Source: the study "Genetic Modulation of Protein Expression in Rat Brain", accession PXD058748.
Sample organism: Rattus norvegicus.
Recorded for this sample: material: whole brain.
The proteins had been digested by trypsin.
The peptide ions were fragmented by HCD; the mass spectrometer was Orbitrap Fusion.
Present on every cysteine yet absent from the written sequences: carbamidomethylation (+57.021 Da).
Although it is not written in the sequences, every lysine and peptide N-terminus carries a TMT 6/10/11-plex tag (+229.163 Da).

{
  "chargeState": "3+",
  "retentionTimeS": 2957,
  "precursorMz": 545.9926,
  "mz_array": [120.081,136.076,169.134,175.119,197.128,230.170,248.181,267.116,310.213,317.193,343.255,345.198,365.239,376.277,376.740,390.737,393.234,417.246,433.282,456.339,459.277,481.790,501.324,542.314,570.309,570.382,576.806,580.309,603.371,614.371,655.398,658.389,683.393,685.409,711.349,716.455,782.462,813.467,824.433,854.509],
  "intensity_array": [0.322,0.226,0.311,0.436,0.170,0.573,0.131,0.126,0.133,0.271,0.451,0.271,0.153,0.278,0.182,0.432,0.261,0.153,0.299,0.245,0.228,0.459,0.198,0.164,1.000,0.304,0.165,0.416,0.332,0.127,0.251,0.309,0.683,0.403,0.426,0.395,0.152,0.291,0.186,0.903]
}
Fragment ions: 570.309 b3, 854.509 y8, 683.393 b4, 230.170 tag ion, 175.119 y1, 658.389 y6, 345.198 b1, 317.193 y3, 655.398 a4, 542.314 a3, 782.462 b5, 310.213 internal LVP
Matches:
1. DPQLVPVLIDAAR | 99%
Mods: only the fixed ones | Calculated monoisotopic mass: 1634.9558 Da | Intensity explained: 40% | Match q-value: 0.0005 | Protein: Sterol-4-alpha-carboxylate 3-dehydrogenase, decarboxylating (Nsdhl, Q5PPL3) | Position in protein: 197-209 | Taxon: Rattus norvegicus | Order taken from the database: P2-Q3, P6-V7, L8-D10